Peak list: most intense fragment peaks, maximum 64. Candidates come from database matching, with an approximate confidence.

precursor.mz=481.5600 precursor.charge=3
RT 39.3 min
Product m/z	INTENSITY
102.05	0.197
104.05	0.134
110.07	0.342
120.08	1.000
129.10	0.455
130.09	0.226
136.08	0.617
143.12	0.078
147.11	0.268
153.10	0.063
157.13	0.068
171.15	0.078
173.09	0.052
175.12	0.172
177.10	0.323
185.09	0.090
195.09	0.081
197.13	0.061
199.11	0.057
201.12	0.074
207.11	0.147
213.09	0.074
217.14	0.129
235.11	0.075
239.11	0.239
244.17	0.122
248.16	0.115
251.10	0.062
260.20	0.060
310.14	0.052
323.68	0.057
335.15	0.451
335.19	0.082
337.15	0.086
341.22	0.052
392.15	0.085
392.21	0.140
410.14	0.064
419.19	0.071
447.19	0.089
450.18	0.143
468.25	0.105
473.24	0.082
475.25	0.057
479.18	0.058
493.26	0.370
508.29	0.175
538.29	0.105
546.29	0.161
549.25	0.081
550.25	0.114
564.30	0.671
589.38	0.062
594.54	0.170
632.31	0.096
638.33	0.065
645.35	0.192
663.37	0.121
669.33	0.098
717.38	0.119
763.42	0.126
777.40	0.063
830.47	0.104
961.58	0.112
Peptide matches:
#1 ETSFEDAVATGSTK: firm
Modifications: none
Chemical formula: C60H95N15O26
Theoretical neutral mass: 1441.6573 Da
Precursor mass error: +0.6 ppm
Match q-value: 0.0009
Precursor neutral mass: 1441.658 Da
Residues whose order the peaks leave open: E1-A7
Matched peaks:
m/z 147.11: y1
m/z 248.16: y2
m/z 335.19: y3
m/z 392.21: y4
m/z 493.26: y5
m/z 564.30: y6
m/z 663.37: y7
m/z 129.10: y1-H2O
m/z 130.09: y1-NH3
m/z 475.25: y5-H2O
m/z 546.29: y6-H2O
m/z 717.38: y8-NH3
m/z 213.09: b2-H2O
m/z 447.19: b4-H2O
m/z 102.05: a1
m/z 392.15: int FED
m/z 479.18: int SFED
m/z 120.08: imm F

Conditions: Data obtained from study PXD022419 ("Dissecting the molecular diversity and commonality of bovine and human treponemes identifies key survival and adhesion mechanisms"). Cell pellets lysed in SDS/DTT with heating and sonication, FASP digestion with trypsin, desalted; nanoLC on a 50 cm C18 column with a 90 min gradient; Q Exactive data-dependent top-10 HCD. Experimental condition: organism: Treponema phagedenis; material: cell pellet. Protease for the digest: trypsin. What were the spectra measured on? Q Exactive.